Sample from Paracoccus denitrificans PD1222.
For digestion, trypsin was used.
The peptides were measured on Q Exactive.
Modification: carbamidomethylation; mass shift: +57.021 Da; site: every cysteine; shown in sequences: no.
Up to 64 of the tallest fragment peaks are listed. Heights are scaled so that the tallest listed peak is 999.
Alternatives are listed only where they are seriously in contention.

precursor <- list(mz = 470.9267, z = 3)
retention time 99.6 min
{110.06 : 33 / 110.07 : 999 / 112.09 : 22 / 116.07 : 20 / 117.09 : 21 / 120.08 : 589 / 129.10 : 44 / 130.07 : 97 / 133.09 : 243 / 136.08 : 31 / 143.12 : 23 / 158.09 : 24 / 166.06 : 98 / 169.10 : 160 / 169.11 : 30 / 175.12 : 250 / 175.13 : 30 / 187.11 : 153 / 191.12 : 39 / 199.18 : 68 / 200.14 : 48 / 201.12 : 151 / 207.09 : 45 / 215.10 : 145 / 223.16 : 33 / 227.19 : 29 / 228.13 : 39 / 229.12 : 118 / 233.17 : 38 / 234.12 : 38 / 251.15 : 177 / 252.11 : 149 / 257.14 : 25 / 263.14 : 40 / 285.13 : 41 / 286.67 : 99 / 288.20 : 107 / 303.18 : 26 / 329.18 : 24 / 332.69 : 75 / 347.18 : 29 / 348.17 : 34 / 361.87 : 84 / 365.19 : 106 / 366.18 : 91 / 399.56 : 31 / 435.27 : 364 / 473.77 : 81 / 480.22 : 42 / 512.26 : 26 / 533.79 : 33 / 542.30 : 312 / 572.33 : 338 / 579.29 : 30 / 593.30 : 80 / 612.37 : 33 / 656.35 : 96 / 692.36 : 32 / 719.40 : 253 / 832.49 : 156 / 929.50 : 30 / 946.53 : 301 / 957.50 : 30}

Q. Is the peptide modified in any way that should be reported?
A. No modifications to list.

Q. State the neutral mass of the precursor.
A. 1409.758 Da. Working: subtract the proton mass 1.00728 from the m/z, then multiply by 3.

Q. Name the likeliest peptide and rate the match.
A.
  VDLHNLFHFLR	0.99

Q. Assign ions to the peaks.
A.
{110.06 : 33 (?) / 110.07 : 999 (H immonium) / 112.09 : 22 (R-NH3 immonium) / 116.07 : 20 (?) / 117.09 : 21 (?) / 120.08 : 589 (F immonium) / 129.10 : 44 (?) / 130.07 : 97 (?) / 133.09 : 243 (?) / 136.08 : 31 (?) / 143.12 : 23 (?) / 158.09 : 24 (y1-NH3) / 166.06 : 98 (?) / 169.10 : 160 (?) / 169.11 : 30 (?) / 175.12 : 250 (y1) / 175.13 : 30 (?) / 187.11 : 153 (a2) / 191.12 : 39 (?) / 199.18 : 68 (?) / 200.14 : 48 (internal-NL-CO) / 201.12 : 151 (internal-DL-CO) / 207.09 : 45 (?) / 215.10 : 145 (b2) / 223.16 : 33 (internal-LH-CO) / 227.19 : 29 (?) / 228.13 : 39 (internal-NL) / 229.12 : 118 (internal-DL) / 233.17 : 38 (?) / 234.12 : 38 (?) / 251.15 : 177 (internal-LH) / 252.11 : 149 (internal-HN) / 257.14 : 25 (internal-FH-CO) / 263.14 : 40 (?) / 285.13 : 41 (internal-FH) / 286.67 : 99 (y4^2) / 288.20 : 107 (y2) / 303.18 : 26 (?) / 329.18 : 24 (?) / 332.69 : 75 (?) / 347.18 : 29 (?) / 348.17 : 34 (?) / 361.87 : 84 (y8^3) / 365.19 : 106 (internal-LHN) / 366.18 : 91 (internal-DLH) / 399.56 : 31 (y9^3) / 435.27 : 364 (y3) / 473.77 : 81 (y7^2) / 480.22 : 42 (internal-DLHN) / 512.26 : 26 (internal-HNLF) / 533.79 : 33 (y8-NH3^2) / 542.30 : 312 (y8^2) / 572.33 : 338 (y4) / 579.29 : 30 (b5) / 593.30 : 80 (?) / 612.37 : 33 (?) / 656.35 : 96 (y10^2) / 692.36 : 32 (b6) / 719.40 : 253 (y5) / 832.49 : 156 (y6) / 929.50 : 30 (y7-NH3) / 946.53 : 301 (y7) / 957.50 : 30 (?)}